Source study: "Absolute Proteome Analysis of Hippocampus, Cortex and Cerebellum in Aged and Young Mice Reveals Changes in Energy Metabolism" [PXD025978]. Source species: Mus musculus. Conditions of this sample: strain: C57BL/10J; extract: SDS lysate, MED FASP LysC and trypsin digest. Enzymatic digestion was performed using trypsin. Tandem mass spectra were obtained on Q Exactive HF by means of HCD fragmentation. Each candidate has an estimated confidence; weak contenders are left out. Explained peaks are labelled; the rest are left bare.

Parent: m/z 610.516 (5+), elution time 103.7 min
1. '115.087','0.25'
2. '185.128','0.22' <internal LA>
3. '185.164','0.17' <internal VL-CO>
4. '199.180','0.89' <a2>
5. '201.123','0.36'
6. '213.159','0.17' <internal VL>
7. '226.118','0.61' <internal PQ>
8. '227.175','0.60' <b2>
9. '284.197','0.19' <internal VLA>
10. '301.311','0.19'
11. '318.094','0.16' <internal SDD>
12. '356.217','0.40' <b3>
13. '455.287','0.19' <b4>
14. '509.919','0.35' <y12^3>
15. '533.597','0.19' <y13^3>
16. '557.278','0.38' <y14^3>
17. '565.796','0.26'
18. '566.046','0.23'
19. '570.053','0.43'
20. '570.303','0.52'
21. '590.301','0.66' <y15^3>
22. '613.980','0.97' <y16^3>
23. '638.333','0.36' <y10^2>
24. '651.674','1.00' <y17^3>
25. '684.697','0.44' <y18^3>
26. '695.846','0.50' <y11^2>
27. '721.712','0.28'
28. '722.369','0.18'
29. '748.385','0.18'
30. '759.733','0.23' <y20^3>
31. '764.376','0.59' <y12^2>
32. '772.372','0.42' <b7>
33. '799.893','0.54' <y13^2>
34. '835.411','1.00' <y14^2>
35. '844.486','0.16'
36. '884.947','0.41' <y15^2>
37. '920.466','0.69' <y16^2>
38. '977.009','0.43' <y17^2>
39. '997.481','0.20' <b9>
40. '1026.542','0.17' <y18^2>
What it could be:
- LLEVSDDPQVLAVAAHDVGEYVRHYPR	confident, 99%
Theoretical neutral mass: 3047.5465 Da; Intensity explained: 81%; Protein: V-type proton ATPase subunit H (Atp6v1h, Q8BVE3); Taxon: Mus musculus; Order taken from the database: S5-D7, P8-Q9, V18-R27